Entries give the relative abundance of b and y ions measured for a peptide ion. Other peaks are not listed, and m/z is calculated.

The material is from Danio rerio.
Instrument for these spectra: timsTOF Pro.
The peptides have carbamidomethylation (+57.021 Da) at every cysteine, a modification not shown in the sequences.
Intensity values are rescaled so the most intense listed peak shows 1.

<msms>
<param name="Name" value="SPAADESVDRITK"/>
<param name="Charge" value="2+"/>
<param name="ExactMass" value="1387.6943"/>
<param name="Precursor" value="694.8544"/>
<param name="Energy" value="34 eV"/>
<m_z>248.160 256.129 327.166 442.193 517.346 571.236 632.373 658.268 818.473 872.363 947.516 1028.464 1062.543 1133.580 1141.548 1204.617</m_z>
<relInt>0.28 1.00 0.41 0.59 0.59 0.10 0.28 0.58 0.69 0.46 0.43 0.33 0.11 0.09 0.59 0.39</relInt>
<label>"y2" "b3" "b4" "b5" "y4" "b6" "y5" "b7" "y7" "b9" "y8" "b10" "y9" "y10" "b11" "y11"</label>
</msms>

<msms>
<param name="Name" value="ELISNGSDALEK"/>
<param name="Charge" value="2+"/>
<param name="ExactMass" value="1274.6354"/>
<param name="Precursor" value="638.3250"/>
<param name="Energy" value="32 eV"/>
<m_z>243.134 276.155 356.218 389.239 443.250 460.277 575.304 662.336 701.346 719.357 816.373 833.400 887.411 920.432 1033.516</m_z>
<relInt>0.11 0.58 0.14 0.44 0.25 0.56 0.41 0.26 0.24 0.48 0.25 1.00 0.11 0.45 0.49</relInt>
<label>"b2" "y2" "b3" "y3" "b4" "y4" "y5" "y6" "b7" "y7" "b8" "y8" "b9" "y9" "y10"</label>
</msms>

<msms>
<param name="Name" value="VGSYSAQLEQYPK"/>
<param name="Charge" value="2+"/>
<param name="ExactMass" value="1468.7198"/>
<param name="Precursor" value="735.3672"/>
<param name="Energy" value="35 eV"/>
<m_z>244.129 244.166 407.193 407.229 494.225 535.287 565.262 664.330 693.320 777.414 806.404 905.473 976.510 1063.505 1063.542 1226.569 1226.605</m_z>
<relInt>0.81 0.78 0.74 0.81 0.62 0.85 0.37 0.87 0.16 1.00 0.35 0.68 0.34 0.41 0.60 0.26 0.13</relInt>
<label>"b3" "y2" "b4" "y3" "b5" "y4" "b6" "y5" "b7" "y6" "b8" "y7" "y8" "b10" "y9" "b11" "y10"</label>
</msms>

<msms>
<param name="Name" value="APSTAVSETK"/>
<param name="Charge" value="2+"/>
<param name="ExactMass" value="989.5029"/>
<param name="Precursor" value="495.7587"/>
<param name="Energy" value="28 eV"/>
<m_z>248.160 357.177 377.203 428.214 464.235 527.282 563.304 634.341 735.388 743.357 822.420 919.473</m_z>
<relInt>0.27 0.58 0.36 0.42 1.00 0.53 0.39 0.40 0.14 0.31 0.50 0.18</relInt>
<label>"y2" "b4" "y3" "b5" "y4" "b6" "y5" "y6" "y7" "b8" "y8" "y9"</label>
</msms>

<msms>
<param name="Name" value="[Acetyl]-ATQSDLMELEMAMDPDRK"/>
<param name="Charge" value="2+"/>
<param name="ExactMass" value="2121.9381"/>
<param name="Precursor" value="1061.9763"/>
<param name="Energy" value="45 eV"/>
<m_z>215.103 303.214 343.161 430.193 515.294 545.220 630.321 658.304 789.345 832.398 918.387 963.439 1031.471 1092.481 1205.565</m_z>
<relInt>0.80 0.67 1.00 0.59 0.64 0.74 0.41 0.55 0.33 0.42 0.55 0.38 0.32 0.59 0.42</relInt>
<label>"b2" "y2" "b3" "b4" "y4" "b5" "y5" "b6" "b7" "y7" "b8" "y8" "b9" "y9" "y10"</label>
</msms>

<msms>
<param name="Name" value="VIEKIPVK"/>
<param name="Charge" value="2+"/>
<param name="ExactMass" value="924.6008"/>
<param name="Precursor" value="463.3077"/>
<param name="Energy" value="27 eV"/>
<m_z>342.202 343.234 456.318 470.297 583.381 584.413 713.456 826.540</m_z>
<relInt>0.21 0.62 0.60 0.15 0.40 0.65 1.00 0.56</relInt>
<label>"b3" "y3" "y4" "b4" "b5" "y5" "y6" "y7"</label>
</msms>

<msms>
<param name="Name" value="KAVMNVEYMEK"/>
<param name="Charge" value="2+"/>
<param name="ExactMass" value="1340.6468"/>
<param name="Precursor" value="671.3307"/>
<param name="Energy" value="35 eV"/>
<m_z>276.155 299.208 407.196 430.248 544.291 570.259 643.360 699.302 772.402 798.370 912.413 935.466 1043.454 1066.506 1142.522 1195.549 1213.559</m_z>
<relInt>0.18 0.19 0.28 0.24 0.44 0.45 0.18 1.00 0.21 0.23 0.10 0.11 0.07 0.09 0.26 0.17 0.09</relInt>
<label>"y2" "b3" "y3" "b4" "b5" "y4" "b6" "y5" "b7" "y6" "y7" "b8" "y8" "b9" "y9" "b10" "y10"</label>
</msms>

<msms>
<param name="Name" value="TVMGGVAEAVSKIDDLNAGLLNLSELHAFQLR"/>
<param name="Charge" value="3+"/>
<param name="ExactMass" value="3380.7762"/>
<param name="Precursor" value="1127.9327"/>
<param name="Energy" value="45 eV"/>
<m_z>201.123 288.203 332.164 386.217 389.185 416.262 442.759 446.207 507.280 545.275 550.796 563.330 607.338 616.312 634.367 664.359 720.902 737.366 745.355 771.426 777.444 793.908 805.954 816.392 841.473 884.510 886.448 898.494 914.959 915.460 955.036 971.501 1002.492 1013.553 1028.043 1070.063 1085.065 1100.585 1126.605 1130.587 1141.607 1213.669 1234.169 1283.703 1327.712 1383.743 1410.234 1591.337</m_z>
<relInt>0.28 0.70 1.00 0.54 0.51 0.45 0.48 0.32 0.23 0.27 0.32 0.25 0.45 0.21 0.33 0.50 0.34 0.55 0.34 0.46 0.25 0.24 0.25 0.56 0.47 0.20 0.21 0.09 0.22 0.33 0.33 0.51 0.29 0.55 0.33 0.26 0.62 0.21 0.28 0.37 0.25 0.09 0.20 0.20 0.52 0.10 0.26 0.25</relInt>
<label>"b2" "y2" "b3" "y6^2" "b4" "y3" "y7^2" "b5" "y8^2" "b6" "y9^2" "y4" "y10^2" "b7" "y5" "y11^2" "y12^2" "b15^2" "b8" "y6" "y13^2" "b16^2" "y14^2" "b9" "y15^2" "y7" "b18^2" "y16^2" "b19^2" "b10" "y17^2" "b20^2" "b11" "y8" "b21^2" "y19^2" "b22^2" "y9" "y20^2" "b12" "b23^2" "y10" "y22^2" "y23^2" "y11" "y25^2" "b28^2" "y30^2"</label>
</msms>